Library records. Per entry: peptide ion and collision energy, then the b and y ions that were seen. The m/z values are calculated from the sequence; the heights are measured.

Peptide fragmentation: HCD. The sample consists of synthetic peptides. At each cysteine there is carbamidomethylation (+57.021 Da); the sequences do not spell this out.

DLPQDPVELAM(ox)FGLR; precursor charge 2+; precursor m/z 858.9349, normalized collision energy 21
175.119 [1] <y1>,
229.118 [1] <b2>,
288.203 [1] <y2>,
326.171 [1] <b3>,
345.224 [1] <y3>,
454.230 [1] <b4>,
492.293 [1] <y4>,
569.257 [3] <b5>,
574.810 [1] <y10(2+)>,
632.324 [1] <y11(2+)>,
639.328 [1] <y5>,
666.309 [1] <b6>,
696.353 [1] <y12(2+)>,
710.365 [2] <y6>,
744.879 [100] <y13(2+)>,
765.378 [1] <b7>,
801.421 [1] <y14(2+)>,
823.449 [2] <y7>,
894.420 [1] <b8>,
952.492 [2] <y8>,
1007.504 [1] <b9>,
1051.560 [1] <y9>,
1078.542 [1] <b10>,
1148.613 [10] <y10>,
1225.577 [1] <b11>,
1263.640 [4] <y11>,
1372.645 [1] <b12>,
1391.699 [1] <y12>,
1429.667 [1] <b13>,
1488.752 [1] <y13>,
1542.751 [1] <b14>

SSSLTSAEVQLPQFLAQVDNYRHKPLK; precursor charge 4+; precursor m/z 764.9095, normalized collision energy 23
147.113 [1] <y1>,
175.071 [7] <b2>,
260.197 [1] <y2>,
262.103 [5] <b3>,
357.250 [2] <y3>,
375.187 [7] <b4>,
476.235 [8] <b5>,
527.967 [1] <y13(3+)>,
528.309 [2] <y8(2+)>,
563.267 [2] <b6>,
576.990 [1] <y14(3+)>,
585.823 [2] <y9(2+)>,
619.676 [1] <y15(3+)>,
634.304 [3] <b7>,
635.357 [1] <y10(2+)>,
652.027 [93] <y16(3+)>,
689.721 [14] <y17(3+)>,
699.386 [5] <y11(2+)>,
732.408 [5] <y18(3+)>,
734.905 [16] <y12(2+)>,
763.347 [8] <b8>,
791.447 [13] <y13(2+)>,
808.445 [4] <y20(3+)>,
832.124 [5] <y21(3+)>,
861.134 [8] <y22(3+)>,
862.415 [5] <b9>,
864.981 [13] <y14(2+)>,
894.817 [14] <y23(3+)>,
929.010 [5] <y15(2+)>,
932.512 [3] <y24(3+)>,
961.522 [5] <y25(3+)>,
977.536 [100] <y16(2+)>,
990.474 [15] <b10>,
1034.078 [12] <y17(2+)>,
1098.108 [10] <y18(2+)>,
1103.558 [7] <b11>,
1147.642 [3] <y19(2+)>,
1212.163 [1] <y20(2+)>

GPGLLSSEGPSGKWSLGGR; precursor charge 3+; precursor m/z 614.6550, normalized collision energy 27
155.081 [11] <b2>,
175.119 [1] <y1>,
212.103 [14] <b3>,
289.162 [1] <y3>,
325.187 [21] <b4>,
402.246 [1] <y4>,
438.271 [16] <b5>,
489.278 [6] <y5>,
522.783 [4] <y10(2+)>,
525.303 [2] <b6>,
551.294 [12] <y11(2+)>,
659.331 [15] <y13(2+)>,
675.357 [8] <y6>,
677.344 [2] <b14(2+)>,
702.847 [84] <y14(2+)>,
741.378 [3] <b8>,
759.389 [100] <y15(2+)>,
815.931 [12] <y16(2+)>,
844.442 [36] <y17(2+)>

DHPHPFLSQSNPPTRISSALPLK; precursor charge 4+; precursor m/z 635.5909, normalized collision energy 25
147.113 [14] <y1>,
253.093 [39] <b2>,
350.146 [7] <b3>,
357.250 [10] <y3>,
366.167 [33] <b6(2+)>,
422.709 [33] <b7(2+)>,
427.263 [23] <y12(3+)>,
466.225 [13] <b8(2+)>,
487.205 [32] <b4>,
530.254 [15] <b9(2+)>,
565.984 [9] <y16(3+)>,
591.864 [7] <y11(2+)>,
630.791 [21] <b11(2+)>,
640.390 [100] <y12(2+)>,
685.053 [71] <y19(3+)>,
697.412 [25] <y13(2+)>,
731.326 [9] <b6>,
740.928 [62] <y14(2+)>,
763.090 [34] <y21(3+)>,
804.957 [17] <y15(2+)>,
844.410 [14] <b7>,
848.473 [56] <y16(2+)>,
905.015 [28] <y17(2+)>,
1027.076 [14] <y19(2+)>

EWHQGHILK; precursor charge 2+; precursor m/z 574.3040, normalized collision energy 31
147.113 [70] <y1>,
260.197 [63] <y2>,
316.129 [5] <b2>,
373.281 [12] <y3>,
388.167 [23] <b6(2+)>,
416.743 [100] <y7(2+)>,
444.709 [22] <b7(2+)>,
453.188 [33] <b3>,
501.251 [20] <b8(2+)>,
509.783 [24] <y8(2+)>,
567.361 [40] <y5>,
581.247 [6] <b4>,
638.268 [4] <b5>,
695.420 [51] <y6>,
775.327 [43] <b6>,
832.479 [59] <y7>,
888.411 [31] <b7>,
1001.495 [19] <b8>